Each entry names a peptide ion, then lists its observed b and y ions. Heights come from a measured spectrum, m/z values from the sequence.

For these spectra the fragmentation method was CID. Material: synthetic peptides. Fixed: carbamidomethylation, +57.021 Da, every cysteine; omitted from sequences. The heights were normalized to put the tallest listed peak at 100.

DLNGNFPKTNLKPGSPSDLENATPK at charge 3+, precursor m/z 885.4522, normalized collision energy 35
330.172 2 y6++
343.161 3 b3+
345.213 3 y3+
386.714 1 y7++
400.183 5 b4+
416.250 2 y4+
444.227 1 y8++
494.248 2 b9++
514.226 3 b5+
530.293 10 y5+
536.269 8 y10++
551.270 2 b10++
579.786 3 y11++
607.812 5 b11++
656.823 48 y13++
659.336 6 y6+
661.294 19 b6+
671.859 4 b12++
720.386 16 b13++
748.896 3 b14++
758.347 4 b7+
772.420 27 y7+
777.412 8 y15++
792.412 11 b15++
834.434 7 y16++
840.939 10 b16++
941.968 27 b18++
949.005 3 y18++
974.479 8 y9+
987.489 8 b9+
997.531 41 y19++
998.510 17 b19++
1063.032 11 b20++
1071.532 50 y10+
1101.532 7 b10+
1120.053 7 b21++
1128.087 5 y21++
1155.572 3 b22++
1156.598 13 y22++
1158.564 7 y11+
1206.095 12 b23++
1213.619 10 y23++
1214.616 28 b11+
1215.585 25 y12+
1254.622 1 b24++
1270.161 2 y24++
1312.638 100 y13+
1342.711 38 b12+
1440.733 3 y14+
1496.786 3 b14+

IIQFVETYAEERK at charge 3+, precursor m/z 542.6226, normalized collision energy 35
227.175 14 b2+
355.234 5 b3+
513.249 1 y8++
562.783 3 y9++
636.317 45 y10++
700.346 100 y11++
756.888 18 y12++

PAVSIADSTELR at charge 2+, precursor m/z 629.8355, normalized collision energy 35
268.166 15 b3+
288.203 10 y2+
355.198 10 b4+
417.246 4 y3+
468.282 14 b5+
518.293 6 y4+
539.319 11 b6+
545.791 5 y10++
605.325 23 y5+
654.346 10 b7+
720.352 40 y6+
741.378 3 b8+
791.389 100 y7+
842.425 1 b9+
904.473 22 y8+
971.468 5 b10+
991.505 48 y9+
1084.552 3 b11+
1090.574 25 y10+
1161.611 4 y11+

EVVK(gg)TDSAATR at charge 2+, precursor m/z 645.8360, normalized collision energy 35
229.118 5 b2+
253.140 1 y5++
276.167 8 y2+
328.187 2 b3+
347.204 10 y3+
418.241 9 y4+
482.246 47 y8++
505.273 16 y5+
508.256 1 b9++
531.781 100 y9++
558.780 2 b10++
570.325 14 b4+
581.315 13 y10++
620.300 25 y6+
671.372 5 b5+
721.348 71 y7+
786.399 6 b6+
873.431 2 b7+
944.468 4 b8+
963.485 17 y8+
1015.505 6 b9+
1062.554 14 y9+
1116.553 2 b10+
1161.622 20 y10+

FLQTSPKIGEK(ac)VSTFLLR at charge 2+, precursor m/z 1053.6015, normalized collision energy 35
389.218 5 b3+
401.287 2 y3+
548.355 5 y4+
577.298 5 b5+
649.403 5 y5+
652.882 2 y11++
674.351 3 b6+
685.888 2 b12++
716.930 3 y12++
736.435 25 y6+
765.456 44 y13++
779.927 1 b14++
802.446 3 b7+
808.972 6 y14++
835.504 15 y7+
853.462 3 b15++
859.496 16 y15++
910.004 3 b16++
915.530 45 b8+
923.525 16 y16++
966.546 3 b17++
972.551 8 b9+
980.067 7 y17++
1005.609 29 y8+
1101.594 10 b10+
1134.652 11 y9+
1191.673 100 y10+
1271.699 4 b11+
1304.757 36 y11+
1370.768 8 b12+
1432.852 9 y12+
1457.800 2 b13+
1529.905 88 y13+
1558.848 3 b14+
1616.937 13 y14+
1705.916 2 b15+
1717.985 7 y15+
1819.000 1 b16+
1932.084 3 b17+

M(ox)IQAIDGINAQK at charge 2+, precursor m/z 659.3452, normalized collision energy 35
261.127 13 b2+
275.171 3 y2+
346.208 6 y3+
389.185 22 b3+
460.251 61 y4+
529.285 7 y10++
573.307 53 b5+
630.357 32 y6+
688.333 14 b6+
745.384 100 y7+
858.468 59 y8+
929.505 54 y9+
972.482 6 b9+
1043.519 7 b10+
1057.564 47 y10+
1170.648 2 y11+
1171.578 9 b11+

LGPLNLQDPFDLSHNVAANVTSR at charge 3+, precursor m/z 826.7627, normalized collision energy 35
268.166 4 b3+
359.696 2 y7++
363.199 4 y3+
381.250 4 b4+
462.267 4 y4+
495.293 8 b5+
534.781 9 y10++
576.310 8 y5+
578.297 6 y11++
608.377 8 b6+
634.839 9 y12++
647.347 13 y6+
692.352 8 y13++
718.384 34 y7+
736.435 6 b7+
765.887 8 y14++
774.396 6 b14++
814.413 100 y15++
817.453 15 y8+
851.462 17 b8+
871.926 77 y16++
880.952 9 b16++
916.471 4 b17++
931.496 19 y9+
935.956 66 y17++
948.515 4 b9+
951.989 4 b18++
992.498 81 y18++
1009.010 2 b19++
1049.519 100 y19++
1058.545 4 b20++
1068.554 9 y10+
1106.061 21 y20++
1109.069 4 b21++
1154.588 11 y21++
1155.587 15 y11+
1183.098 4 y22++
1210.610 8 b11+
1268.671 4 y12+
1323.694 2 b12+
1410.726 4 b13+

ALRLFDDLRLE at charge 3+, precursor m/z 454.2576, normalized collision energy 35
148.060 10 y1+
171.118 2 b3++
185.128 12 b2+
209.126 2 y3++
227.660 7 b4++
261.145 14 y2+
265.668 2 y4++
301.195 15 b5++
323.182 13 y5++
341.230 63 b3+
358.708 40 b6++
380.695 21 y6++
416.222 62 b7++
417.246 68 y3+
454.314 4 b4+
472.764 12 b8++
510.772 7 y8++
530.330 42 y4+
550.814 18 b9++
588.822 33 y9++
601.382 21 b5+
607.356 40 b10++
645.357 100 y5+
716.409 10 b6+
760.384 39 y6+
831.436 7 b7+